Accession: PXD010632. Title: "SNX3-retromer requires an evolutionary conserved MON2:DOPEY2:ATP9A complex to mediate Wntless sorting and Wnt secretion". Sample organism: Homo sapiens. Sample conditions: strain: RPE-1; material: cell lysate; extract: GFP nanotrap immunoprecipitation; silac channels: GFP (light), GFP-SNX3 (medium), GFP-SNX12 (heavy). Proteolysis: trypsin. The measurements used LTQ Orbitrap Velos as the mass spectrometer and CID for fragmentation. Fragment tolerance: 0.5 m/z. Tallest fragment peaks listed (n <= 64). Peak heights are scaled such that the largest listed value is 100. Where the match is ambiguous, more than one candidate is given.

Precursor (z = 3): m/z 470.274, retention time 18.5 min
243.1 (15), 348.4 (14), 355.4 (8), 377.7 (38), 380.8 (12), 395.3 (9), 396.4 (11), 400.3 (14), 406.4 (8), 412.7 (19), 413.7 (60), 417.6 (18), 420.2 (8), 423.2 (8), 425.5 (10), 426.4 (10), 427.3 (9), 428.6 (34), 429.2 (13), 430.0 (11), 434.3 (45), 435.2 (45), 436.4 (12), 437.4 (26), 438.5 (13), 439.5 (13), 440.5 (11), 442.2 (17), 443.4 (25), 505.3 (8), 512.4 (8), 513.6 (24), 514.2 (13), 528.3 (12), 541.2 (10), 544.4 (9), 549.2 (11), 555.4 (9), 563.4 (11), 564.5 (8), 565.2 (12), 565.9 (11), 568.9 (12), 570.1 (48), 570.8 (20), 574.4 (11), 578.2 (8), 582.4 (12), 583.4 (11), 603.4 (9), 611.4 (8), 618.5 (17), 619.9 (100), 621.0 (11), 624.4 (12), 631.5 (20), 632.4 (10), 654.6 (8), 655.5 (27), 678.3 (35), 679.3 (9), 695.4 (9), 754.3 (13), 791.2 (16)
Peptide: VAVLVK[Label:13C(6)15N(2)]PEHENR[Label:13C(6)15N(4)]
Estimated probability: 98%
Modified residues: a heavy SILAC label on K6 and a heavy SILAC label on R12; Molecular formula: C49[13C]12H103N13[15N]6O18; Monoisotopic mass: 1407.7953 Da; Share of listed intensity explained: 28%; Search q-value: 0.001; Source protein: Phosphatidylinositol 3,4,5-trisphosphate 5-phosphatase 2 (INPPL1, O15357); Position in protein: 510-521; Taxon: Homo sapiens
Marked peaks: {"619.9": "y10²⁺", "413.7": "y10³⁺ or b8-H2O²⁺", "570.1": "y9²⁺", "428.6": "y3", "655.5": "y11²⁺", "618.5": "b6", "565.2": "y4", "396.4": "y6²⁺"}